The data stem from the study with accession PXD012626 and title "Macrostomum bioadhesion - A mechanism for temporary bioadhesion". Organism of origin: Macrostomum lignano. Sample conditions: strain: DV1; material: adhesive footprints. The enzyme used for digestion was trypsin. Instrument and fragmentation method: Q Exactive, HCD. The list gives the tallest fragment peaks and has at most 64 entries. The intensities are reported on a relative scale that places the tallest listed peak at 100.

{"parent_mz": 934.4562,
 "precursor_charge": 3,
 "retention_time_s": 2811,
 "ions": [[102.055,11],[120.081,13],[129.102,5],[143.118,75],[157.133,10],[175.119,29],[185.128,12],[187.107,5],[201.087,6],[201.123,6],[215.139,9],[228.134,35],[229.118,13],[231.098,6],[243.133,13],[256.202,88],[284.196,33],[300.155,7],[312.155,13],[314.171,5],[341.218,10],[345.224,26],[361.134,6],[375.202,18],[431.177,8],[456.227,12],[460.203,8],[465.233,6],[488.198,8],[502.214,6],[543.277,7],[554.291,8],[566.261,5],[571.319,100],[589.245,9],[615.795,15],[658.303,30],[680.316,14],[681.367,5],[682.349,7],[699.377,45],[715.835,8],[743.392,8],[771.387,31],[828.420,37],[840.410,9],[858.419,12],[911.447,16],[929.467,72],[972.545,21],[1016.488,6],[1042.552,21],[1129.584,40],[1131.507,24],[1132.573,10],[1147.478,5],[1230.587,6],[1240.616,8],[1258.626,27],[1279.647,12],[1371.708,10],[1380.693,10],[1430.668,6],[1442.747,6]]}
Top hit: [Carbamidomethyl]-LIGSDDISASDVEALESLTEQPEGLR
Probability correct: 0.45
Alternatives: other [0.55]
Neutral mass: 2800.347 Da
Annotation: 175.119 is y1, 345.224 is y3, 571.319 is y5, 699.377 is y6, 828.420 is y7, 465.233 is y8++, 1042.552 is y9, 1129.584 is y10, 1258.626 is y11, 1371.708 is y12, 1442.747 is y13, 284.196 is b2, 341.218 is b3, 543.277 is b5, 658.303 is b6, 771.387 is b7, 858.419 is b8, 1016.488 is b10, 1131.507 is b11, 1230.587 is b12, 1430.668 is b14, 554.291 is y5-NH3, 681.367 is y6-H2O, 682.349 is y6-NH3, 1240.616 is y11-H2O, 840.410 is b8-H2O, 911.447 is b9-H2O, 143.118 is a1, 256.202 is a2, 743.392 is a7, 157.133 is internal AL-CO, 185.128 is internal AL, 201.087 is internal EA, 201.123 is internal IS, 215.139 is internal LT, 229.118 is internal DI, 231.098 is internal TE, 243.133 is internal LE, 300.155 is internal VEA, 314.171 is internal EAL, 361.134 is internal SASD, 431.177 is internal SDDI, 102.055 is imm(E)